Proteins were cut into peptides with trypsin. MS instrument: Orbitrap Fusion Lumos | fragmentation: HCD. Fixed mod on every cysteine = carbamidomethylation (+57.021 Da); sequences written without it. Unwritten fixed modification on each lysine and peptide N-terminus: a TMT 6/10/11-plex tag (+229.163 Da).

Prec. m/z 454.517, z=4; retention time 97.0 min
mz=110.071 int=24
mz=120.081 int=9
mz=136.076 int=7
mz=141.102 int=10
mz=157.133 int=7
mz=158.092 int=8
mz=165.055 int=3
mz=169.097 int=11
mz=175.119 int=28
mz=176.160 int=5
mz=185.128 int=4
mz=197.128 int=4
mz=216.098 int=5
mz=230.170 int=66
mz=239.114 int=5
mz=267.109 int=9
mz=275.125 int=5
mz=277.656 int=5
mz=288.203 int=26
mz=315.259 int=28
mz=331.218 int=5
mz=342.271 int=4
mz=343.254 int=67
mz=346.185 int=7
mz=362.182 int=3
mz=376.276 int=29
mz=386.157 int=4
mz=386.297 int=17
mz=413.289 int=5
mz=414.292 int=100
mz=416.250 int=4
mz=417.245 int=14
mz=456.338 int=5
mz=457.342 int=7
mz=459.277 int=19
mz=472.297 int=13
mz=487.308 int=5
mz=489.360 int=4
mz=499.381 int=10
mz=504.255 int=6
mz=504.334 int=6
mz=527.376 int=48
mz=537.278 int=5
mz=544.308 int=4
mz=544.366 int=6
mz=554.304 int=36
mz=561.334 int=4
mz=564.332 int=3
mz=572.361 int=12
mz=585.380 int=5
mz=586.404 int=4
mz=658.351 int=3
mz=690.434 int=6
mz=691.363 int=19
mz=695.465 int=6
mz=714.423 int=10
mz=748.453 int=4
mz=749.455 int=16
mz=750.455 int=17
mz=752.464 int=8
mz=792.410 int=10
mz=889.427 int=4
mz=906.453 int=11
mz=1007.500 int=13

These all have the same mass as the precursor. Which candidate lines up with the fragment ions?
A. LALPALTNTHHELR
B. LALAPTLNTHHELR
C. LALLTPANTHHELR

The peptide is LALPALTNTHHELR (A). b and y ions matched to peaks: 15 for A, 13 for B and 12 for C.

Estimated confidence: 99%
Assigned peaks:
175.119  y1
288.203  y2
417.245  y3
554.304  y4
277.656  y4^2
691.363  y5
346.185  y5^2
792.410  y6
906.453  y7
1007.500  y8
504.255  y8^2
343.254  b1
414.292  b2
527.376  b3
695.465  b5
158.092  y1-NH3
537.278  y4-NH3
889.427  y7-NH3
315.259  a1
386.297  a2
499.381  a3
141.102  internal PA-CO
157.133  internal AL-CO
169.097  internal PA
185.128  internal AL
216.098  internal TN
239.114  internal TH
267.109  internal HE
275.125  internal HH
110.071  imm H
230.170  intact tag